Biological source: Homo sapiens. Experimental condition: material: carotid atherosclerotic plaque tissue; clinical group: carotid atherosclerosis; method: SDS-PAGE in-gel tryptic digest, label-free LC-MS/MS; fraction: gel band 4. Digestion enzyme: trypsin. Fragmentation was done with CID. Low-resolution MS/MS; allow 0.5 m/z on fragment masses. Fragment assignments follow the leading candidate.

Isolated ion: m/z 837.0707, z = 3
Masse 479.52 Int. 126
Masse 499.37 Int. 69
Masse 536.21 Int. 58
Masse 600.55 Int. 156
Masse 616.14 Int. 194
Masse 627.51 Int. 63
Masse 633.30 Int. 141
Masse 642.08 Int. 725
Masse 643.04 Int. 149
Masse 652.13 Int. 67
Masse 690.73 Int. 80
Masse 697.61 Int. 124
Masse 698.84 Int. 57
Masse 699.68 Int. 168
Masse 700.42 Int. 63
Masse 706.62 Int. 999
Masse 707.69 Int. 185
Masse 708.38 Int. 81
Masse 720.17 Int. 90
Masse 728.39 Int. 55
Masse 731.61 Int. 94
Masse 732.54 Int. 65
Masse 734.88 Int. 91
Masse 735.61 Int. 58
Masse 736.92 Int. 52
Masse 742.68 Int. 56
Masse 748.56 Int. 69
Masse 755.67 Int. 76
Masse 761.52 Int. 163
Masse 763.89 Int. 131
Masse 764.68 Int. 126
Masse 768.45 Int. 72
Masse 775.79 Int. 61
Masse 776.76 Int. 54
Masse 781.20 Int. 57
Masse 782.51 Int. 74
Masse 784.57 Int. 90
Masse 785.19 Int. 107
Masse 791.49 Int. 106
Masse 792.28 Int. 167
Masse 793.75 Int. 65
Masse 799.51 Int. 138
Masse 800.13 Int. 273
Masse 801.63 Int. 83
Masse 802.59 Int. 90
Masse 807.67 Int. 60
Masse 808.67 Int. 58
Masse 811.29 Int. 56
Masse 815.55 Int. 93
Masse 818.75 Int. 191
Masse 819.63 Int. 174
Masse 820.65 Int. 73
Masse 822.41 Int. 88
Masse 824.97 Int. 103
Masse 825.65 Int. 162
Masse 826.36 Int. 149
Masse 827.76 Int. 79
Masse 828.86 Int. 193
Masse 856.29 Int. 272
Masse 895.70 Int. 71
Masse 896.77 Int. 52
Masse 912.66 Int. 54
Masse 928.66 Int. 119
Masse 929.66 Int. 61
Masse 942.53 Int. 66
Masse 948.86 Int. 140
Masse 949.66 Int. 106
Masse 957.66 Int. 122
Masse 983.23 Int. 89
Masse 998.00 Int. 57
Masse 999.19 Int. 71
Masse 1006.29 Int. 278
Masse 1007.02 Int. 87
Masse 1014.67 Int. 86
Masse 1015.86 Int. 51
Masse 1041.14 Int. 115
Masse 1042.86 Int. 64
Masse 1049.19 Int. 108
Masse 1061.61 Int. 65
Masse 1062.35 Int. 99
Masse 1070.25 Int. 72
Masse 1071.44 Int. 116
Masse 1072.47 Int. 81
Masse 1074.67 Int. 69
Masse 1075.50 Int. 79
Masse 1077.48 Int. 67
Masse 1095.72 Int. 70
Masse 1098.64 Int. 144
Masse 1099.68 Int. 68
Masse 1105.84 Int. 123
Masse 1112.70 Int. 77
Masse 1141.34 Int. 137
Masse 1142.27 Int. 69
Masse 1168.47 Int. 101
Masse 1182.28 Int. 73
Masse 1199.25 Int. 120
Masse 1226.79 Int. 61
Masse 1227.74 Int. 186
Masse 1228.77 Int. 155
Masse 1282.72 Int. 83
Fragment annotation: {"499.37": "b5", "627.51": "b6", "642.08": "y12^2", "699.68": "y13^2", "720.17": "b13^2", "734.88": "y14^2", "748.56": "b14^2", "791.49": "y15^2", "825.65": "b16^2", "957.66": "y8", "983.23": "b19^2", "1006.29": "y18^2", "1014.67": "y9", "1015.86": "y9 M+1", "1071.44": "y10", "1072.47": "y10 M+1", "1112.70": "b10", "1227.74": "b11", "1228.77": "b11 M+1", "1282.72": "y12"}
Hits:
- KIDAAQN[Deamidated]WLADPNGGPEGEEQIR - fair, 80%
- KIDAAQ[Deamidated]NWLADPNGGPEGEEQIR - speculative, 10%
- KIDAAQNWLADPN[Deamidated]GGPEGEEQIR - speculative, 5%
Positional isomers that this scan does not fully resolve.
Neutral mass: 2508.190 Da